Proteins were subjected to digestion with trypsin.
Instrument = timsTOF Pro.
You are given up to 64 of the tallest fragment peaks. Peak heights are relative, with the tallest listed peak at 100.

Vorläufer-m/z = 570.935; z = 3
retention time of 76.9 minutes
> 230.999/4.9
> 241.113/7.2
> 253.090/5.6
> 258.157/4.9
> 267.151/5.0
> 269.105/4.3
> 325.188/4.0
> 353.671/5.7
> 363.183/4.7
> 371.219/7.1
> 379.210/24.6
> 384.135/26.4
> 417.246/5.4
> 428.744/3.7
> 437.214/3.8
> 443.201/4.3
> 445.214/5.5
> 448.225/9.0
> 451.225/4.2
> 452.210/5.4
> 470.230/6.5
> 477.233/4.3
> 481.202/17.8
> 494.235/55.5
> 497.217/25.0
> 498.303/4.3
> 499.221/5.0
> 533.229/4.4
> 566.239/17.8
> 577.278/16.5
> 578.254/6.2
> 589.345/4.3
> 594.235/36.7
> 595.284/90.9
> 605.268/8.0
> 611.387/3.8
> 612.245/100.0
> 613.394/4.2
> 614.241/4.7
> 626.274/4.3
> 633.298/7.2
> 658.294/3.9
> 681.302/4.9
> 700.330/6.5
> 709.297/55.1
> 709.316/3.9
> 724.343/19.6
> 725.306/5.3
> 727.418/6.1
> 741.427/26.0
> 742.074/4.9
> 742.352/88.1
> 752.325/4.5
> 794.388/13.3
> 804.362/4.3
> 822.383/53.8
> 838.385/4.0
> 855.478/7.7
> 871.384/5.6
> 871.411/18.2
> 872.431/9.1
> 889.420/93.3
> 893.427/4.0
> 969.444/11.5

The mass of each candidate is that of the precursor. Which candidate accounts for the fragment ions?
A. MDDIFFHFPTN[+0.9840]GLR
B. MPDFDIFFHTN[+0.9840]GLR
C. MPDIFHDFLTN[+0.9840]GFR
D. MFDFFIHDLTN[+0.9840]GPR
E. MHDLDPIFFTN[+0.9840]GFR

MHDLDPIFFTN[+0.9840]GFR, listed as E. The number of matched b and y ions is 1 for A, 1 for B, 3 for C, 0 for D and 13 for E.

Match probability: 99%
Peak identities: 241.113: a2 | 269.105: b2 | 379.210: y3 | 384.135: b3 | 445.214: y7^2 | 481.202: internal HDLD | 494.235: y4 | 497.217: b4 | 577.278: y5-18 | 578.254: y5-17 | 594.235: b5-18 | 595.284: y5 | 612.245: b5 | 681.302: a6 | 709.297: b6 | 724.343: y6-18 | 742.352: y6 | 794.388: a7 | 822.383: b7 | 871.411: y7-18 | 889.420: y7 | 969.444: b8